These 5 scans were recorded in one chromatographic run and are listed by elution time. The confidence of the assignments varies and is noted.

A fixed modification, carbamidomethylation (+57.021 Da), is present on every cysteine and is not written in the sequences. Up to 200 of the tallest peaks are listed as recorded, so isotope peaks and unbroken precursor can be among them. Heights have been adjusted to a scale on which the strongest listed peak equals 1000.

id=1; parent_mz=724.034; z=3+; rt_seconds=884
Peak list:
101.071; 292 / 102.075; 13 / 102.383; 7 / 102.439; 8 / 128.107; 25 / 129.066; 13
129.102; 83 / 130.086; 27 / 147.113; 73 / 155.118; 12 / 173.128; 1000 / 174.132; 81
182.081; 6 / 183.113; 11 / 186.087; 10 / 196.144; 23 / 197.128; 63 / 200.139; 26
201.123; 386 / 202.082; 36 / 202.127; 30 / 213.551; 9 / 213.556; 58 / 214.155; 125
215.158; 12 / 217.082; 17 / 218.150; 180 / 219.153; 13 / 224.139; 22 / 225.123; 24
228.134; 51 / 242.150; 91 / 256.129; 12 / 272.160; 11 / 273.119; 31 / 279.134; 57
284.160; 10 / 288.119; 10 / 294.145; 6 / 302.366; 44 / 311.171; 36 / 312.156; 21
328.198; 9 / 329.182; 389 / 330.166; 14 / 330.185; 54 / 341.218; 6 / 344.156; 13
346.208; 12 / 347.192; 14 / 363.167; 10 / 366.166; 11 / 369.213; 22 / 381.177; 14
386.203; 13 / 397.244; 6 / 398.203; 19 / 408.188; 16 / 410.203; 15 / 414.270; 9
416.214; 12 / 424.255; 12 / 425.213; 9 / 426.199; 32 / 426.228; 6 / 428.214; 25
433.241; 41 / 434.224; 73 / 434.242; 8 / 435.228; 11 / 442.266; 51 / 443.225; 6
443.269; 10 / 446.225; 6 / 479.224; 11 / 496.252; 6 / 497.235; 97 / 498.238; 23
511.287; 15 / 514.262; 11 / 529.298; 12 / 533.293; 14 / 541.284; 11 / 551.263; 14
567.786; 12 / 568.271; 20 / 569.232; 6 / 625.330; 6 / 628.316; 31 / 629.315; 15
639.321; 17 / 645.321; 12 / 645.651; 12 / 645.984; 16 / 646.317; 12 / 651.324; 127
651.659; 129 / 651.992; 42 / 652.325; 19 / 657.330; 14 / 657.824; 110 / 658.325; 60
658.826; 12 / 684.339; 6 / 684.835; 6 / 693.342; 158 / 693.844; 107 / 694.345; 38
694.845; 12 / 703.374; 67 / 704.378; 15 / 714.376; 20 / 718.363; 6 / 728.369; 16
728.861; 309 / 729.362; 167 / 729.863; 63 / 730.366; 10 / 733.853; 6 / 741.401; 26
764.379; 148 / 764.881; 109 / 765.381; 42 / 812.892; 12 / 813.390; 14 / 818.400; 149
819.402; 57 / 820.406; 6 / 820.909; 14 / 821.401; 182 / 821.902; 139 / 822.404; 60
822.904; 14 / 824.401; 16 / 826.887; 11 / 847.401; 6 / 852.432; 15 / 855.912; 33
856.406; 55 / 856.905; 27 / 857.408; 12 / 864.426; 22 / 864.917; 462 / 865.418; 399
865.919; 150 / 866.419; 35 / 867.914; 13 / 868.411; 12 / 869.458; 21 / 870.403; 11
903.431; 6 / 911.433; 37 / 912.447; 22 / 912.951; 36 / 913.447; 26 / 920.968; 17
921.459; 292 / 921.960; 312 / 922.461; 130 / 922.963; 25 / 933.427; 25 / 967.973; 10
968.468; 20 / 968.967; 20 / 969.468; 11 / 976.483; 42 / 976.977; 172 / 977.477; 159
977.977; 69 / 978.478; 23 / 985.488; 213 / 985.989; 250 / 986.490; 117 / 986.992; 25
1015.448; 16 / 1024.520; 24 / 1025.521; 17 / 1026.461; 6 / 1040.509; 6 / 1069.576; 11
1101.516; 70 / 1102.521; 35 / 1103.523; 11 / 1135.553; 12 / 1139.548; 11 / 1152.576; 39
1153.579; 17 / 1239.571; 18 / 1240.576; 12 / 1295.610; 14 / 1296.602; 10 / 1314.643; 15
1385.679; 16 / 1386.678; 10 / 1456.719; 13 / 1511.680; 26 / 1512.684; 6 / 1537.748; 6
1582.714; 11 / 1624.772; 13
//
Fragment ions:
y1 147.113
y2 218.150
y3 346.208
y4 433.241
y7 703.374
y8 818.400
y9 933.427
y11 1101.516
y11^2 551.263
y13 1314.643
y13^2 657.824
y14 1385.679
y14^2 693.342
y15 1456.719
y15^2 728.861
y16^2 764.379
y17^2 821.401
y18^2 864.917
y19^2 921.459
y20^2 985.488
y20^3 657.330
b2 201.123
b3 329.182
b4 442.266
b5 529.298
b7 714.376
b11 1069.576
b19^2 912.951
b20^2 976.977
y1-H2O 129.102
y1-NH3 130.086
y2-H2O 200.139
y3-H2O 328.198
y4-NH3 416.214
y14-H2O^2 684.339
y17-NH3 1624.772
y17-NH3^2 812.892
y18-H2O^2 855.912
y18-NH3^2 856.406
y20-H2O^2 976.483
b2-H2O 183.113
b3-H2O 311.171
b3-NH3 312.156
b4-H2O 424.255
b5-H2O 511.287
b6-H2O 625.330
b20-H2O^2 967.973
b20-NH3^2 968.468
a2 173.128
a4 414.270
precursor-NH3^3 718.363
int. AG 129.066
int. NA 186.087
int. SN 202.082
int. QL-CO 214.155
int. VQ 228.134
int. QL 242.150
int. SNA 273.119
int. VQL 341.218
int. SNAA 344.156
int. LSNA 386.203
int. QLSN 443.225
Q immonium 101.071
Q immonium isotope 102.075
a2 isotope 174.132
b2 isotope 202.127
int. QL-CO isotope 215.158
y2 isotope 219.153
b3 isotope 330.185
y4 isotope 434.242
b4 isotope 443.269
y13^2 isotope 658.325
y13^2 2nd isotope 658.826
y14-H2O^2 isotope 684.835
y14^2 isotope 693.844
y14^2 2nd isotope 694.345
y14^2 3rd isotope 694.845
y7 isotope 704.378
y15^2 isotope 729.362
y15^2 2nd isotope 729.863
y15^2 3rd isotope 730.366
y16^2 isotope 764.881
y16^2 2nd isotope 765.381
y17-NH3^2 isotope 813.390
y8 isotope 819.402
y8 2nd isotope 820.406
y17^2 isotope 821.902
y17^2 2nd isotope 822.404
y17^2 3rd isotope 822.904
y18-NH3^2 isotope 856.905
y18-NH3^2 2nd isotope 857.408
y18^2 isotope 865.418
y18^2 2nd isotope 865.919
y18^2 3rd isotope 866.419
b19^2 isotope 913.447
y19^2 isotope 921.960
y19^2 2nd isotope 922.461
y19^2 3rd isotope 922.963
b20-NH3^2 isotope 968.967
b20-NH3^2 2nd isotope 969.468
b20^2 isotope 977.477
b20^2 2nd isotope 977.977
b20^2 3rd isotope 978.478
y20^2 isotope 985.989
y20^2 2nd isotope 986.490
y20^2 3rd isotope 986.992
y11 isotope 1102.521
y11 2nd isotope 1103.523
y14 isotope 1386.678
Best match: TVQLSNAAAGRPADN[Deamidated]GNVSQAK - 80%; else TVQLSNAAAGRPADNGNVSQ[Deamidated]AK - 15%
The doubt is over which residue is modified.
Observed mass: 2169.080 Da

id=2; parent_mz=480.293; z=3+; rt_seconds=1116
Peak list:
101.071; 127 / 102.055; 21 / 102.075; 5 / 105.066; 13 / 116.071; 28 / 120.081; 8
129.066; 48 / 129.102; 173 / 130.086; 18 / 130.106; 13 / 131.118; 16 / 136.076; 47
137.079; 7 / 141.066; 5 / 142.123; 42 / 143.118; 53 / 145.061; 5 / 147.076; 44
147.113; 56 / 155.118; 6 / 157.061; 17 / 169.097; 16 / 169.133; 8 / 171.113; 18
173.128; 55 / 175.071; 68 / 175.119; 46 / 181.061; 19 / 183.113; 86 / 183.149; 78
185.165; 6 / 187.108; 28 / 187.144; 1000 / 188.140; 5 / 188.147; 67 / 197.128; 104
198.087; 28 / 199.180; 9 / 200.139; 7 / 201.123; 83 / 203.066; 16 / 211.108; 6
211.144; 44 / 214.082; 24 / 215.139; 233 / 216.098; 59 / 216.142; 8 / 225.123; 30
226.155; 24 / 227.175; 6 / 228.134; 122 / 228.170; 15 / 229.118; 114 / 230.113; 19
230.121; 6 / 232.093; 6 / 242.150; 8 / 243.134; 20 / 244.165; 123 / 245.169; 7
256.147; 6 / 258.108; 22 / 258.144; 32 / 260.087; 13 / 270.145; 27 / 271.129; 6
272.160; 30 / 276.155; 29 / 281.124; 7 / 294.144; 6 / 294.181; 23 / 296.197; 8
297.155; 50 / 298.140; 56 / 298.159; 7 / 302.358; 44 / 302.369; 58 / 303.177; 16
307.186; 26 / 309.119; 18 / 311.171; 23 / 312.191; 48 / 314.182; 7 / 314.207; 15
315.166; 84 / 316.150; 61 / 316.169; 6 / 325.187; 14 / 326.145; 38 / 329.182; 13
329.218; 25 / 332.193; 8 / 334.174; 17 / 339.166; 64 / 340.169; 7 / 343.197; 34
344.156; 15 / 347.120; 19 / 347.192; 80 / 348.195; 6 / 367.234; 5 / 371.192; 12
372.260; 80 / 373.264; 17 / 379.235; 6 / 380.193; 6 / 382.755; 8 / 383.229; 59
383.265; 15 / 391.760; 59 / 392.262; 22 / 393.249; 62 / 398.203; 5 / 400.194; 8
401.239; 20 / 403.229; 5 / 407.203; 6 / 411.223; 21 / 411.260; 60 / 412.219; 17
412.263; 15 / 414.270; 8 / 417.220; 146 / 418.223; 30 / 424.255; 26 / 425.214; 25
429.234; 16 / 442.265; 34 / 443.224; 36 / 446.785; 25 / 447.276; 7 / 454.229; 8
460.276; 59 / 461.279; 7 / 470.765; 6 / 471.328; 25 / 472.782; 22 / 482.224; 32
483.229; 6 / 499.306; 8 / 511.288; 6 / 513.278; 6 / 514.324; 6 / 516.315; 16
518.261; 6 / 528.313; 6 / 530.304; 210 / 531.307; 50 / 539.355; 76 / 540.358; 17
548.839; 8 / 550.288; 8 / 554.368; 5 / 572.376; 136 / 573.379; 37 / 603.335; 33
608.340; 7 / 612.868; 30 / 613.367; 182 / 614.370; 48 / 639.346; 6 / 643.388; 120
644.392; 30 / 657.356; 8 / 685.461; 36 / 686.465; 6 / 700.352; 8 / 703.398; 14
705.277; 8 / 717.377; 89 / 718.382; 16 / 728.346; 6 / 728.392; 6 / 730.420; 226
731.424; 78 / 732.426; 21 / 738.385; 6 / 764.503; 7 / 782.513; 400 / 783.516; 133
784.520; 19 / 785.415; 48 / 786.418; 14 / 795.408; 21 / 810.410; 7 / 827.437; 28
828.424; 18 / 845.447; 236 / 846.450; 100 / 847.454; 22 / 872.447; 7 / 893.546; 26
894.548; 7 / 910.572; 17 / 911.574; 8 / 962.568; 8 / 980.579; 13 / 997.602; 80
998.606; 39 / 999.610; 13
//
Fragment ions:
y1 147.113
y2 244.165
y3 372.260
y4 471.328
y5 572.376
y6 685.461
y7 782.513
y7^2 391.760
y8 910.572
y9 997.602
y9^2 499.306
y10^2 548.839
y12^2 612.868
b2 215.139
b3 272.160
b4 343.197
b5 442.265
b7 657.356
y1-H2O 129.102
y1-NH3 130.086
y2-H2O 226.155
y5-H2O 554.368
y7-H2O 764.503
y7-H2O^2 382.755
y8-NH3 893.546
y8-H2O^2 446.785
y8-NH3^2 447.276
y9-NH3 980.579
b2-H2O 197.128
b4-H2O 325.187
b5-H2O 424.255
b6-H2O 511.288
b7-H2O 639.346
a2 187.144
a5 414.270
int. GAV 228.134
int. IGA 242.150
int. AVS 258.144
int. PIT-H2O 294.181
int. ITV-H2O 296.197
int. VSQ-H2O 297.155
int. PIT 312.191
int. ITV 314.207
int. VSQ 315.166
int. TVK 329.218
int. PITV 411.260
int. VSQP 412.219
int. PITVK 539.355
Q immonium 101.071
Q immonium isotope 102.075
y1-H2O isotope 130.106
a2 isotope 188.147
b2 isotope 216.142
y2 isotope 245.169
int. VSQ-H2O isotope 298.159
int. VSQ isotope 316.169
y3 isotope 373.264
y7^2 isotope 392.262
int. PITV isotope 412.263
int. PITVK isotope 540.358
y5 isotope 573.379
y6 isotope 686.465
y7 isotope 783.516
y7 2nd isotope 784.520
y8-NH3 isotope 894.548
y8 isotope 911.574
y9 isotope 998.606
y9 2nd isotope 999.610
Best match: TIGAVSQPITVKPK - 99%
PTMs: none; Observed mass: 1437.857 Da

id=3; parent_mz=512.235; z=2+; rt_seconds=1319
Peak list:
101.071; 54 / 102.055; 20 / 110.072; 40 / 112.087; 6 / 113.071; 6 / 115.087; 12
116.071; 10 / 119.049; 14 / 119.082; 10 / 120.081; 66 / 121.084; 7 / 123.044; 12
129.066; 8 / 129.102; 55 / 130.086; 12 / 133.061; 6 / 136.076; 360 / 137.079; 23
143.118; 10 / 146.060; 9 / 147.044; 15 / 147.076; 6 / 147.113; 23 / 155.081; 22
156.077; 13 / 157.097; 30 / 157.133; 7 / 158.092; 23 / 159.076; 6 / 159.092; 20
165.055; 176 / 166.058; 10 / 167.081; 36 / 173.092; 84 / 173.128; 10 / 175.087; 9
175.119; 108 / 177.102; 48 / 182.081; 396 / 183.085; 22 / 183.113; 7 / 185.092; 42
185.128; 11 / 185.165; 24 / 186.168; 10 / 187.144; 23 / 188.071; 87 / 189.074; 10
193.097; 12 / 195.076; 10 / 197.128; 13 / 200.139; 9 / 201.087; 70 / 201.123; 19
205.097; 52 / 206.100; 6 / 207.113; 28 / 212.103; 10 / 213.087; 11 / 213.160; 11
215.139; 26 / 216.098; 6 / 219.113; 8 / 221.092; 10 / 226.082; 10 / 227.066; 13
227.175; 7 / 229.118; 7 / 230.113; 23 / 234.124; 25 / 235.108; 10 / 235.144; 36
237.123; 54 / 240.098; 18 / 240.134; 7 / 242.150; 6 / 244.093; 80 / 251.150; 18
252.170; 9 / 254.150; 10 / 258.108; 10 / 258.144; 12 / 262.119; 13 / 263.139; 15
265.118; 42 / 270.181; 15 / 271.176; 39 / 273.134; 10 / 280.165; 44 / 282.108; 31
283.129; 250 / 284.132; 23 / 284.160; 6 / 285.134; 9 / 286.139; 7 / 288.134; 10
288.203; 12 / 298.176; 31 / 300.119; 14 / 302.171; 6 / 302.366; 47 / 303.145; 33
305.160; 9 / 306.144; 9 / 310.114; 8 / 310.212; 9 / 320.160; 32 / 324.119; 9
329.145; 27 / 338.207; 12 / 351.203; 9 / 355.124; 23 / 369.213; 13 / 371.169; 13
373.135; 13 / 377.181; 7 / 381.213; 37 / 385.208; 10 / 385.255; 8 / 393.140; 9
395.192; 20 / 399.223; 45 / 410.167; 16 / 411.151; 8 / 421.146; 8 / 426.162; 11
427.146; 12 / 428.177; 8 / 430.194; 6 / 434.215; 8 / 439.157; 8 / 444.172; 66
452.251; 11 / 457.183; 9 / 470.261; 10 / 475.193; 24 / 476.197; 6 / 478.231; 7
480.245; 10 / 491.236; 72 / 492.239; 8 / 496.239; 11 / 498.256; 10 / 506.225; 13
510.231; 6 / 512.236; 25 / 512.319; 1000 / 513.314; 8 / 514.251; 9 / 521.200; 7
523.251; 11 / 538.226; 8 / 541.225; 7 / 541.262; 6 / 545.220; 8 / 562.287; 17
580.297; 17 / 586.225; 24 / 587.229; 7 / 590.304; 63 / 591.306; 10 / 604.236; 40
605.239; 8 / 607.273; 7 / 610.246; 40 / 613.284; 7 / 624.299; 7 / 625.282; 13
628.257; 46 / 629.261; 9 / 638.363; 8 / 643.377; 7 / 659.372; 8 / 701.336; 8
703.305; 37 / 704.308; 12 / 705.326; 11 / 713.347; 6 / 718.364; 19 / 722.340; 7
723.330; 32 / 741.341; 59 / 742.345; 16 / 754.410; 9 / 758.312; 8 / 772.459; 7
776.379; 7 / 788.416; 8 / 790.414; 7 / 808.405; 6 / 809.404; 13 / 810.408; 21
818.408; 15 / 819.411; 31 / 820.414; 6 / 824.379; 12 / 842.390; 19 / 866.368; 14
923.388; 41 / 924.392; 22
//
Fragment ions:
y1 182.081
y2 283.129
y5 580.297
b2 201.087
b3 329.145
b4 444.172
b5 541.225
b6 628.257
b7 741.341
b8 842.390
y2-H2O 265.118
y5-H2O 562.287
b4-H2O 426.162
b4-NH3 427.146
b6-H2O 610.246
b7-H2O 723.330
b8-H2O 824.379
a2 173.092
a7 713.347
precursor^2 512.236
int. PSI-H2O 280.165
int. DPS-H2O 282.108
int. SIT-H2O 284.160
int. PSI 298.176
int. DPS 300.119
int. SIT 302.171
int. EQD-H2O 355.124
int. EQD 373.135
int. PSIT 399.223
int. QDPS 428.177
Q immonium 101.071
E immonium 102.055
Y immonium 136.076
Y immonium isotope 137.079
y1 isotope 183.085
y2 isotope 284.132
y2 2nd isotope 285.134
b6 isotope 629.261
b7 isotope 742.345
Best match: AEQDPSITY - 99%
PTMs: none; Observed mass: 1022.455 Da

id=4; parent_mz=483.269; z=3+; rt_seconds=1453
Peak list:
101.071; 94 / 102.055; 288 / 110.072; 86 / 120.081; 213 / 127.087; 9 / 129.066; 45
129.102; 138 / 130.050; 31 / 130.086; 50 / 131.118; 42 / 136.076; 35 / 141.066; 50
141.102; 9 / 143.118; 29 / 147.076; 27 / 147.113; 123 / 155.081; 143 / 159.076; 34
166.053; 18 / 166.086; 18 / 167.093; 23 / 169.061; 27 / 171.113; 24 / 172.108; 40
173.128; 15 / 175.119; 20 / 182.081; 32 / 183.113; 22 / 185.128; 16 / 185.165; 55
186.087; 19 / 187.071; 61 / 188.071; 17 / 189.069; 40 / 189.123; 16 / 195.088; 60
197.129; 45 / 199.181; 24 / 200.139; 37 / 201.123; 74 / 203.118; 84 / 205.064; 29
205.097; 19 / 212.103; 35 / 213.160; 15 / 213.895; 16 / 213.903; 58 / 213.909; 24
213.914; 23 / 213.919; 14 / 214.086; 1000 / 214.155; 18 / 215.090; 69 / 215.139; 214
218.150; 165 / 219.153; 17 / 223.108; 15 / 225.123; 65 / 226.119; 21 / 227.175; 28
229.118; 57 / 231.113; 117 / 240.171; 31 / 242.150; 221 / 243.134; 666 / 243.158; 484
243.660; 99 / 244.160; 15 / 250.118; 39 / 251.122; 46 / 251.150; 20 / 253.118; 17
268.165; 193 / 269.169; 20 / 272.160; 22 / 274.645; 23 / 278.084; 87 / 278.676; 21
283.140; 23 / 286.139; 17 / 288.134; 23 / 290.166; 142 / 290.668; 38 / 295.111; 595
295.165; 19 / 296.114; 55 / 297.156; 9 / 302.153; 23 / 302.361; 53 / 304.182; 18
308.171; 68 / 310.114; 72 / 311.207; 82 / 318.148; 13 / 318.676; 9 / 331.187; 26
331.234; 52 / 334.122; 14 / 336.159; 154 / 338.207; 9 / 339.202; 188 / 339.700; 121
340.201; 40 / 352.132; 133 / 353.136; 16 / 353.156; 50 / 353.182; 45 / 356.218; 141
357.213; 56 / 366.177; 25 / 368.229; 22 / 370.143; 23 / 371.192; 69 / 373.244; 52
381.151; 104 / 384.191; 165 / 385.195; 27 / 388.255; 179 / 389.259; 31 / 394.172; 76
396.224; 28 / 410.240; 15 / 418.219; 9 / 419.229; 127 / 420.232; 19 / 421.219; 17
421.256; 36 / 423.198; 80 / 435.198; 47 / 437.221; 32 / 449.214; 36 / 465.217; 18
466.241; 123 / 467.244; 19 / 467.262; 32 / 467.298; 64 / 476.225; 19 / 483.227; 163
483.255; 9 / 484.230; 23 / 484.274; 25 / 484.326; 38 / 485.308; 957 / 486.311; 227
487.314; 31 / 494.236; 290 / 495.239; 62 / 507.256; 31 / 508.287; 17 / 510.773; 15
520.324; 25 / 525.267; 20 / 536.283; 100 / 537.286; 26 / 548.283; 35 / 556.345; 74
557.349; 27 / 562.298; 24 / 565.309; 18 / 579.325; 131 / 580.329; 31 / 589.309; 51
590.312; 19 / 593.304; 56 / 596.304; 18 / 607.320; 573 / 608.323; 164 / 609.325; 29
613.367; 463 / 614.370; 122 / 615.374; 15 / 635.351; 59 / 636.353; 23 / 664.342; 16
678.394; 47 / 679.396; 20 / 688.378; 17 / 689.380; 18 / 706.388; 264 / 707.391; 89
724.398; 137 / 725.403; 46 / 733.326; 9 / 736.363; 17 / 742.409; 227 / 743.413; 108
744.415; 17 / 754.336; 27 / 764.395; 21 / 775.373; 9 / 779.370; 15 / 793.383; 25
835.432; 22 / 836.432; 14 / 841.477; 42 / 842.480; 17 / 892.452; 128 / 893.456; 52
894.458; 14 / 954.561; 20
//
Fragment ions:
y1 147.113
y2 218.150
y3 331.234
y4 388.255
y5 485.308
y5^2 243.158
y6 556.345
y6^2 278.676
y7 613.367
y8 742.409
y9 841.477
y10 954.561
b2 187.071
b4 381.151
b5 494.236
b6 607.320
b7 706.388
b8 835.432
b8^2 418.219
b9 892.452
y1-H2O 129.102
y1-NH3 130.086
y2-H2O 200.139
y2-NH3 201.123
y8-H2O 724.398
b2-H2O 169.061
b5-H2O 476.225
b6-H2O 589.309
b7-H2O 688.378
a2 159.076
a4 353.156
a5 466.241
a6 579.325
a7 678.394
int. GAP 226.119
int. GLA 242.150
int. PGL 268.165
int. GAPG 283.140
int. VEG 286.139
int. GHL 308.171
int. DGH 310.114
int. APGL 339.202
int. GHLL 421.256
int. DGHL 423.198
E immonium 102.055
H immonium 110.072
y2 isotope 219.153
y5^2 isotope 243.660
y5^2 2nd isotope 244.160
int. PGL isotope 269.169
y4 isotope 389.259
a5 isotope 467.244
y5 isotope 486.311
y5 2nd isotope 487.314
b5 isotope 495.239
y6 isotope 557.349
a6 isotope 580.329
b6-H2O isotope 590.312
b6 isotope 608.323
b6 2nd isotope 609.325
y7 isotope 614.370
y7 2nd isotope 615.374
a7 isotope 679.396
b7 isotope 707.391
y8-H2O isotope 725.403
y8 isotope 743.413
y8 2nd isotope 744.415
b8 isotope 836.432
y9 isotope 842.480
b9 isotope 893.456
b9 2nd isotope 894.458
Best match: ADGHLLVEGAPGLAK - 99%
PTMs: none; Observed mass: 1446.785 Da

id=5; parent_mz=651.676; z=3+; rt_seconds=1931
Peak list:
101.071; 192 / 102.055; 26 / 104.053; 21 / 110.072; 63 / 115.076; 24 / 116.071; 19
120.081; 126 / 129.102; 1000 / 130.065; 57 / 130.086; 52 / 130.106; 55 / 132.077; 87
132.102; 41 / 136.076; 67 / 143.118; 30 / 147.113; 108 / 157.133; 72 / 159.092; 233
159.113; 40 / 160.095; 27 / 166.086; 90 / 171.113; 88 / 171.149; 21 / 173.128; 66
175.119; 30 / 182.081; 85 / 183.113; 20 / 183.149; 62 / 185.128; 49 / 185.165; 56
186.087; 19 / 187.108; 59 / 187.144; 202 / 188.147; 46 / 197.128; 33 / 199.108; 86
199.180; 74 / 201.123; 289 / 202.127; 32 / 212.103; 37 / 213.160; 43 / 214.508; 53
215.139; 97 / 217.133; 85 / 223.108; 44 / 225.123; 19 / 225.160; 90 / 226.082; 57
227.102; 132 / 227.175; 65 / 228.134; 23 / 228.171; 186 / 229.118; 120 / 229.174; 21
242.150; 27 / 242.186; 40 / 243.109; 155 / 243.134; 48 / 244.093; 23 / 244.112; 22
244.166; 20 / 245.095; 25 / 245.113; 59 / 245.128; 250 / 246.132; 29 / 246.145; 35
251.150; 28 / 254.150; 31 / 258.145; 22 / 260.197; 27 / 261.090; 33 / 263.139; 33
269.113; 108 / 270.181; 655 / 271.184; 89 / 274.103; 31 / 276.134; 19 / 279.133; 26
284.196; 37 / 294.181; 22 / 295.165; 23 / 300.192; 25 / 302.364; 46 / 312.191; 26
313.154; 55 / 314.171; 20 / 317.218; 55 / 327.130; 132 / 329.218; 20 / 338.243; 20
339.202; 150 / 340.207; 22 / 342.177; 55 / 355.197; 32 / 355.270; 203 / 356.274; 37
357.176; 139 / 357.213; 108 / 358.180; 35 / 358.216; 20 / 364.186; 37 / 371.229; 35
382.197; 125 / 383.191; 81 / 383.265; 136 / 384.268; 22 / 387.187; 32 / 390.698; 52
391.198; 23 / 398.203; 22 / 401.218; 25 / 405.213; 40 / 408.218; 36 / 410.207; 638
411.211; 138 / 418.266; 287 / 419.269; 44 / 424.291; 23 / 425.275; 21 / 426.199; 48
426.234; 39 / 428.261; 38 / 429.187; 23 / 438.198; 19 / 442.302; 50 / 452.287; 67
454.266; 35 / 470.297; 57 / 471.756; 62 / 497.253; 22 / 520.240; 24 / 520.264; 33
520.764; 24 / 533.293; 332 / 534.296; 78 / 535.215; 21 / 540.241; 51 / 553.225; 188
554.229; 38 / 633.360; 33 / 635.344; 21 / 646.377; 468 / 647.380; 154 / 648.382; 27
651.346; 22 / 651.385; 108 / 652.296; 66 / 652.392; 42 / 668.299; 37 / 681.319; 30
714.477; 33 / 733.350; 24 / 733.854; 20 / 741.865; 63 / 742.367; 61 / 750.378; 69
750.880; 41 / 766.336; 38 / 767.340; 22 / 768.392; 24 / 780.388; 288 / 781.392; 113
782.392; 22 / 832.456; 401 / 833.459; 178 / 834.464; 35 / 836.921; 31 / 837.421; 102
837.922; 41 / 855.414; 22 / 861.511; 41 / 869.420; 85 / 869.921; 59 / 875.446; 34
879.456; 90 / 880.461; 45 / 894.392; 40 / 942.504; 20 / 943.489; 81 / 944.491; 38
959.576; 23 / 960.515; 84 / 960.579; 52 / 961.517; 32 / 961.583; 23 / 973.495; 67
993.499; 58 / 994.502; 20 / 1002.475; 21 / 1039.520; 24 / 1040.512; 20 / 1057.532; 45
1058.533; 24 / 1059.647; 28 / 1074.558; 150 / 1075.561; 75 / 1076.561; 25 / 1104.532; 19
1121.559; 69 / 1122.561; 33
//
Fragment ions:
y1 147.113
y2 260.197
y3 317.218
y3^2 159.113
y4 418.266
y5 533.293
y6 646.377
y7 832.456
y8 960.515
y9 1074.558
y13^2 750.378
b2 228.171
b4 454.266
b7 780.388
b7^2 390.698
b8 879.456
b9 993.499
b9^2 497.253
b10 1121.559
y1-H2O 129.102
y1-NH3 130.086
y2-H2O 242.186
y3-NH3 300.192
y4-NH3^2 201.123
y5-H2O^2 258.145
y7-NH3^2 408.218
y8-H2O 942.504
y8-NH3 943.489
y8-H2O^2 471.756
y9-NH3 1057.532
y13-NH3^2 741.865
b10-NH3 1104.532
int. DTG 274.103
int. PND 327.130
int. VNQ 342.177
int. KPE 355.197
int. IDTG 387.187
int. PNDV 426.199
int. NQW 429.187
int. PEPN 438.198
int. PNDVN 540.241
int. PEPND 553.225
int. PEPNDV 652.296
int. PNDVNQ 668.299
Q immonium 101.071
E immonium 102.055
W immonium 159.092
y1-H2O isotope 130.106
W immonium isotope 160.095
b2 isotope 229.174
b7^2 isotope 391.198
y4 isotope 419.269
y5 isotope 534.296
int. PEPND isotope 554.229
y6 isotope 647.380
y6 2nd isotope 648.382
y13-NH3^2 isotope 742.367
y13^2 isotope 750.880
b7 isotope 781.392
b7 2nd isotope 782.392
y7 isotope 833.459
y7 2nd isotope 834.464
b8 isotope 880.461
y8-NH3 isotope 944.491
y8 isotope 961.517
b9 isotope 994.502
y9-NH3 isotope 1058.533
y9 isotope 1075.561
y9 2nd isotope 1076.561
b10 isotope 1122.561
Best match: VKPEPNDVNQWIDTGLK - 95%
PTMs: none; Observed mass: 1952.006 Da

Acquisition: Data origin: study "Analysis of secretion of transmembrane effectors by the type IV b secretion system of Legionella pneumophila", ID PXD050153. This one is from Legionella pneumophila. Protein digestion was performed with trypsin. Spectra from Q Exactive, fragmentation method HCD.